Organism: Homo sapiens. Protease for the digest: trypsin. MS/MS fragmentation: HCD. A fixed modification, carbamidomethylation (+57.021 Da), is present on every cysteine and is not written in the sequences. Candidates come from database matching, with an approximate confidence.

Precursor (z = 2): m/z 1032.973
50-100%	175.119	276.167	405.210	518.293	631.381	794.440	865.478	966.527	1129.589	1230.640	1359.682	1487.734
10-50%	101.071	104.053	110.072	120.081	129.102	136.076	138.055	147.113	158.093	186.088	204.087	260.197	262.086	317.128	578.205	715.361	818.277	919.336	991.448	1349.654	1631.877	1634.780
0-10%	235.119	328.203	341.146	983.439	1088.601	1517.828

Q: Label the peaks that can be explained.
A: 101.071 [imm(Q)] | 104.053 [imm(M)] | 136.076 [imm(Y)] | 158.093 [a2] | 175.119 [y1] | 186.088 [b2] | 262.086 [int. NM(ox)] | 276.167 [y2] | 317.128 [b3] | 405.210 [y3] | 518.293 [y4] | 578.205 [b5] | 631.381 [y5] | 794.440 [y6] | 818.277 [b7-NH3] | 865.478 [y7] | 919.336 [b8-NH3] | 966.527 [y8] | 1129.589 [y9] | 1230.640 [y10] | 1359.682 [y11] | 1487.734 [y12] | 1634.780 [y13]

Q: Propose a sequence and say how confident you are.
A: NAMNM(ox)QETYTAYLIETR
P(correct): 99%
Runners-up: -

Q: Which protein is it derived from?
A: Sorting nexin-4 (SNX4, O95219), residues 72 to 88.

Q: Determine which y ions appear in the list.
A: y1, y2, y3, y4, y5, y6, y7, y8, y9, y10, y11, y12 and y13.

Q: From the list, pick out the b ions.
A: b2, b3 and b5.

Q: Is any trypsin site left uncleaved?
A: Count: 0.